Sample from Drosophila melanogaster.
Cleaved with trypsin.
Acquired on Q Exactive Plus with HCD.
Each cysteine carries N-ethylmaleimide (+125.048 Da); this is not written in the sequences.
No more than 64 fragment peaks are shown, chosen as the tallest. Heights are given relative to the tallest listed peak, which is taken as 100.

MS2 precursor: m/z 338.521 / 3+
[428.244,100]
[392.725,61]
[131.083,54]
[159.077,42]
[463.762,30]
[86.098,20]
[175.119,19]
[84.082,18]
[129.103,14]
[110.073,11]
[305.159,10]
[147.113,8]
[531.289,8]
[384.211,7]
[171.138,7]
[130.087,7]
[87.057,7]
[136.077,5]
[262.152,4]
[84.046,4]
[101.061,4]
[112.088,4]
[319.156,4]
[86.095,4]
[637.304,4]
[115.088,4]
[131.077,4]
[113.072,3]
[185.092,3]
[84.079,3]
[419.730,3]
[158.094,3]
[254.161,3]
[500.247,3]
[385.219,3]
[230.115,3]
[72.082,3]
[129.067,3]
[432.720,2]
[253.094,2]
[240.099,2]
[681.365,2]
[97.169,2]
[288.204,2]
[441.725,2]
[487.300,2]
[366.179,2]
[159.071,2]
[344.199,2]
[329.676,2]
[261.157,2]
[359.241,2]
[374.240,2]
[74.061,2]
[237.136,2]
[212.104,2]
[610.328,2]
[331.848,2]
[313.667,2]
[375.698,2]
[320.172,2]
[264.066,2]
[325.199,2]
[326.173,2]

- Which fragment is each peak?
  immonium T 74.061; immonium R-NH3 112.088; a2 131.083; y1-NH3 158.094; b2 159.077; y1 175.119; PS internal 185.092; b3-H2O 212.104; b3 230.115; PR internal 254.161; y7+++ 262.152; APR internal 325.199; y6++ 344.199; b8-H2O++ 375.698; y7-NH3++ 384.211; y7++ 392.725; y8-NH3++ 419.730; y8++ 428.244; y9++ 463.762; y5 531.289; PRPSTA internal 610.328

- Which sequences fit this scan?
  SAAPRPSTAR [0.99]